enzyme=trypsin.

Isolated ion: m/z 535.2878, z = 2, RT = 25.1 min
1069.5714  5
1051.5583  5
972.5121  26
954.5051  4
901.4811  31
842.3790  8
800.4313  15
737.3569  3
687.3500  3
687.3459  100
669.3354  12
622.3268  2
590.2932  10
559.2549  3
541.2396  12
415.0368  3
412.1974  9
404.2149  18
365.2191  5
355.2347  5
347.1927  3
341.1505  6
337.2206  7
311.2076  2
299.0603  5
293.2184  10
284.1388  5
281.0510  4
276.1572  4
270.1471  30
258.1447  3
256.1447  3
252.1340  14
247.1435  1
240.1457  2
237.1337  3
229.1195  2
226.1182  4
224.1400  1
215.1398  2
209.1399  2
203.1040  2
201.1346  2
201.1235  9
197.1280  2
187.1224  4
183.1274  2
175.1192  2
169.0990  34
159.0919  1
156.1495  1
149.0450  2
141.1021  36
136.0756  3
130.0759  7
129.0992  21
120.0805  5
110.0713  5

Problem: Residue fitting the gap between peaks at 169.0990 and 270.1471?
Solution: The spacing comes out at 101.0481. That corresponds to threonine (T), residue mass 101.0477.

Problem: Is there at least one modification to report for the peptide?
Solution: The answer is no.

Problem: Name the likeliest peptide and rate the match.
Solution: PATLPWGAEK
P(correct): 0.99

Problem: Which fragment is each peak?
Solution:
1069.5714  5 [prec]
1051.5583  5 [?]
972.5121  26 [y9]
954.5051  4 [y9-H2O]
901.4811  31 [y8]
842.3790  8 [?]
800.4313  15 [y7]
737.3569  3 [?]
687.3500  3 [?]
687.3459  100 [y6]
669.3354  12 [y6-H2O]
622.3268  2 [?]
590.2932  10 [y5]
559.2549  3 [?]
541.2396  12 [internal PWGAE]
415.0368  3 [?]
412.1974  9 [internal PWGA]
404.2149  18 [y4]
365.2191  5 [b4-H2O]
355.2347  5 [?]
347.1927  3 [y3]
341.1505  6 [?]
337.2206  7 [?]
311.2076  2 [?]
299.0603  5 [?]
293.2184  10 [?]
284.1388  5 [internal PW]
281.0510  4 [?]
276.1572  4 [y2]
270.1471  30 [b3]
258.1447  3 [y2-H2O]
256.1447  3 [internal PW-CO]
252.1340  14 [b3-H2O]
247.1435  1 [?]
240.1457  2 [?]
237.1337  3 [?]
229.1195  2 [?]
226.1182  4 [?]
224.1400  1 [?]
215.1398  2 [internal TL]
209.1399  2 [?]
203.1040  2 [?]
201.1346  2 [?]
201.1235  9 [?]
197.1280  2 [internal TL-H2O]
187.1224  4 [?]
183.1274  2 [?]
175.1192  2 [?]
169.0990  34 [b2]
159.0919  1 [Imm-W]
156.1495  1 [?]
149.0450  2 [?]
141.1021  36 [a2]
136.0756  3 [?]
130.0759  7 [?]
129.0992  21 [?]
120.0805  5 [?]
110.0713  5 [?]

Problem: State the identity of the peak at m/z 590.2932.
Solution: m/z 590.2932: y5, the last 5 residues (WGAEK), charge 1+.

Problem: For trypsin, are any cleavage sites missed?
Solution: Zero missed sites.